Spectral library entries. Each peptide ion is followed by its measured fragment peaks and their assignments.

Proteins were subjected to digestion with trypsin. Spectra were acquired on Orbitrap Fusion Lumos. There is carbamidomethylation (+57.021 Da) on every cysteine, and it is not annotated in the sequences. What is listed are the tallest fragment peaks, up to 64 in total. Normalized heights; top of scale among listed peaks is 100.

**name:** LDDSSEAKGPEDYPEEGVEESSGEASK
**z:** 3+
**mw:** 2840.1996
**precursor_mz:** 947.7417
# mz, Intensity (%), Ion
1434.613, 100, y14
923.390, 93, y9
1079.485, 76, y11
227.102, 54, internal-PE
1244.524, 54, b12
665.310, 53, y7
690.305, 51, 
794.350, 50, y8
136.075, 42, immonium Y
1208.517, 41, y12
356.144, 40, internal-PEE
578.279, 34, y6
129.102, 32, y1-H2O
199.108, 30, internal-PE-CO
305.181, 30, y3
413.165, 30, b4-H2O
905.380, 27, y9-H2O
491.246, 27, y5
291.166, 25, 
1416.605, 24, y14-H2O
229.118, 23, b2
511.223, 23, 
1022.462, 22, y10
761.347, 22, 
438.234, 21, 
903.408, 20, b9
1407.577, 19, b13
1190.506, 17, y12-H2O
201.123, 17, a2
344.142, 16, b3
1337.567, 16, y13
1016.421, 16, 
509.282, 15, 
234.145, 15, y2
440.176, 14, 
839.314, 13, 
1061.459, 13, y11-H2O
484.238, 13, 
342.126, 12, internal-PED
776.336, 11, y8-H2O
298.096, 11, 
562.213, 11, 
311.137, 11, 
399.149, 10, internal-GPED
638.310, 10, 
1408.557, 10, 
147.112, 10, y1
930.452, 9, 
1131.437, 9, 
527.244, 9, 
183.111, 9, 
598.275, 9, 
846.371, 9, b8
700.288, 9, b7-H2O
204.134, 8, 
187.070, 8, internal-EG
490.176, 8, 
259.091, 8, internal-EE
283.142, 8, 
1389.551, 8, 
954.339, 7, 
508.219, 7, 
200.138, 7, internal-AK
1102.442, 6, 
$$$$
Estimated probability: 99%